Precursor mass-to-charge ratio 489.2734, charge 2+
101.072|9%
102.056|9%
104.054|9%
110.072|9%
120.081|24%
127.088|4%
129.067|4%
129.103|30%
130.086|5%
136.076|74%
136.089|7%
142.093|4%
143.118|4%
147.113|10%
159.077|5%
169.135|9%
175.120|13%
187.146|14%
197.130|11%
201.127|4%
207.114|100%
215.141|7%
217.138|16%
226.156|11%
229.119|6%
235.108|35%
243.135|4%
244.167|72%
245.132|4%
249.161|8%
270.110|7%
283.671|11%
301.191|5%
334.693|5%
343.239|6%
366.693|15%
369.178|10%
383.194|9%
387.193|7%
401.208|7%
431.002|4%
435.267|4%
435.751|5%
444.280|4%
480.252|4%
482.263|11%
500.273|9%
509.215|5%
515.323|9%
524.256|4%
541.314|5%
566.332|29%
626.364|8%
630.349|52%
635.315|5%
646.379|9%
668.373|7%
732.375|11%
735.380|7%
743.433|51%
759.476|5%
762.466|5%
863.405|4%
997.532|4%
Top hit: AYIDATVPK (99%)
Chemical formula: C45H72N10O14; Calculated mass: 976.5229 Da; Share of listed intensity explained: 59%; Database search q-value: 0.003; Specificity: one end was not made by the enzyme
Fragment assignments:
129.103  y1-H2O
130.086  y1-NH3
136.076  imm Y
147.113  y1
169.135  int. VP-CO
197.130  int. VP
207.114  a2
226.156  y2-H2O
229.119  int. ID
235.108  b2
244.167  y2
249.161  y5-H2O++
343.239  y3
401.208  int. IDAT
444.280  y4
515.323  y5
630.349  y6
635.315  b6
743.433  y7

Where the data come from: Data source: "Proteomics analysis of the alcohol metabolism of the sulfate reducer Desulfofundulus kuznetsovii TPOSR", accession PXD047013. The sample is from Desulfofundulus sp. TPOSR. Sample conditions: strain: TPOSR (DSM 110707); genome: GCF_011393055.1; material: cells; treatment: methanol (20 mM) as electron donor; time: mid-exponential phase. Digestion protease: trypsin. The mass spectrometer used was Orbitrap Exploris 480, with HCD as the fragmentation method.